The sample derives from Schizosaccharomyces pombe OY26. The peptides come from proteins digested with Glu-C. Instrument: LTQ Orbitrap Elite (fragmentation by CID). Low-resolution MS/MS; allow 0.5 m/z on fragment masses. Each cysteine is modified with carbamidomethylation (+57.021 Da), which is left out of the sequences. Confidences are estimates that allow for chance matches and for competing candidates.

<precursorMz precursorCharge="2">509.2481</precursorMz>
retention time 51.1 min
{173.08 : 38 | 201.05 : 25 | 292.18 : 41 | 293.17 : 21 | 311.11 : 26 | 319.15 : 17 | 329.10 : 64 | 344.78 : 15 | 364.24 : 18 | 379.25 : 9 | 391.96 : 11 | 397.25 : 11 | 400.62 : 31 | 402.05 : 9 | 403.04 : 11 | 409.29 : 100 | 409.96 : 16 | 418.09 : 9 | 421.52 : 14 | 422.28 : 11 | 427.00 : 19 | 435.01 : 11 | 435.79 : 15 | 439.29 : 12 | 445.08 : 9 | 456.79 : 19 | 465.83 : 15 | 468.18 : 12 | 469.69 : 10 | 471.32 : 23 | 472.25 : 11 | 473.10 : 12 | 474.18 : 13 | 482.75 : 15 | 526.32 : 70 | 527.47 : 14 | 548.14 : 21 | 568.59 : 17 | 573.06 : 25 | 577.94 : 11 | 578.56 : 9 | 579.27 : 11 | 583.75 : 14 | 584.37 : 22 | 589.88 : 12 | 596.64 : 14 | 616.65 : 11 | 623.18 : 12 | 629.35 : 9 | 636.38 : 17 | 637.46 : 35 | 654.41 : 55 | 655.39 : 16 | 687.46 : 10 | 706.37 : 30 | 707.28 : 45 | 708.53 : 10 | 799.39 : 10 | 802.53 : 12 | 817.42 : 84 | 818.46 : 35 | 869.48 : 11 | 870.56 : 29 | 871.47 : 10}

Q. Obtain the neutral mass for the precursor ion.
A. Neutral mass = 2 × (m/z − 1.00728) = 1016.482 Da.

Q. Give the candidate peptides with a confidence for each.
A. SLYQSKYE
Certainty: 99%

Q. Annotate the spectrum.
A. {"173.08": "a2", "201.05": "b2", "311.11": "y2", "364.24": "b3", "409.29": "y6++", "439.29": "y3", "465.83": "y7++", "474.18": "b4-H2O", "526.32": "y4", "527.47": "y4 13C", "579.27": "b5", "654.41": "y5", "655.39": "y5 13C", "707.28": "b6", "817.42": "y6", "818.46": "y6 13C", "870.56": "b7", "871.47": "b7 13C"}